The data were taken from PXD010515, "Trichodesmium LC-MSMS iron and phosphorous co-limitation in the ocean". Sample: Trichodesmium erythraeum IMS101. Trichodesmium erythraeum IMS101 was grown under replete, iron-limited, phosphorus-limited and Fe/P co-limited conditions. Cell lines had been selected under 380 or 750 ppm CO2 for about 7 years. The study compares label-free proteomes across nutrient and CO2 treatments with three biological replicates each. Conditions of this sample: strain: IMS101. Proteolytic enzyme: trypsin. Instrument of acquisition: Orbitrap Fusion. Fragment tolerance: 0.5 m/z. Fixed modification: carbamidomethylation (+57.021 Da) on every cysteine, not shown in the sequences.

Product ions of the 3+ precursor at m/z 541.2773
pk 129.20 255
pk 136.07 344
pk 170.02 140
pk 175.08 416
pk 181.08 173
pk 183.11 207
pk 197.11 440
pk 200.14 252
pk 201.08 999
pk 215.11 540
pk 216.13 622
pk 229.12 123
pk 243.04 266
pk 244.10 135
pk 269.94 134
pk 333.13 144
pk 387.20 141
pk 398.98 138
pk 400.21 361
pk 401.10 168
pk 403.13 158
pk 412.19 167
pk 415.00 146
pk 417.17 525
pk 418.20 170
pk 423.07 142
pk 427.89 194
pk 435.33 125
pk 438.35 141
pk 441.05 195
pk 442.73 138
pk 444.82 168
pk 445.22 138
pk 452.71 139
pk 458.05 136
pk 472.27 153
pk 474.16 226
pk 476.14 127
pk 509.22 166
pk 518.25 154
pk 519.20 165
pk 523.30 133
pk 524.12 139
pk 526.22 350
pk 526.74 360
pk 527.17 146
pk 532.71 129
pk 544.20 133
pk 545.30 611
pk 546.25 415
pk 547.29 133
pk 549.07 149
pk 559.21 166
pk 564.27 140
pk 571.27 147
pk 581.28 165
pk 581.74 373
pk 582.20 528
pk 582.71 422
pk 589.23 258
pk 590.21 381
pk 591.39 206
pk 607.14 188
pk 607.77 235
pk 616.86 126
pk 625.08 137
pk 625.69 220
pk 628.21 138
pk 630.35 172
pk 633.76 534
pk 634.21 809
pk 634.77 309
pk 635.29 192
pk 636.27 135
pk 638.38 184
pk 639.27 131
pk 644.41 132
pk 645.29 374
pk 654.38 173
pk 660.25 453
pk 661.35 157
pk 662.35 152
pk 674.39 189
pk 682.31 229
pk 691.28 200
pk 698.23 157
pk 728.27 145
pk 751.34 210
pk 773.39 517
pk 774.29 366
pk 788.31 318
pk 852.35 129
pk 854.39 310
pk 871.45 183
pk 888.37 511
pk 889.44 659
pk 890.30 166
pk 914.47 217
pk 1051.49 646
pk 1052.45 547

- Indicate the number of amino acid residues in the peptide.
  13 amino acid residues.

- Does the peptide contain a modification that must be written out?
  No, there is none to report.

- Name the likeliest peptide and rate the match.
  1. EILSQYDLDKNQR (confidence 99%)

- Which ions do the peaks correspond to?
  136.07 immonium Y; 175.08 y1; 215.11 a2; 243.04 b2; 387.20 y6(2+); 417.17 y3; 418.20 y3 M+1; 444.82 y7(2+); 526.74 y8(2+); 545.30 y4; 571.27 b5; 590.21 y9(2+); 634.21 y10(2+); 660.25 y5 or b11(2+); 773.39 y6; 888.37 y7; 1051.49 y8; 1052.45 y8 M+1

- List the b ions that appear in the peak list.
  b2 and b5.

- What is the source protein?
  Polyribonucleotide nucleotidyltransferase (pnp, Q115K2), residues 254 to 266.

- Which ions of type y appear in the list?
  y1, y3, y4, y6, y7, y8, y9 and y10.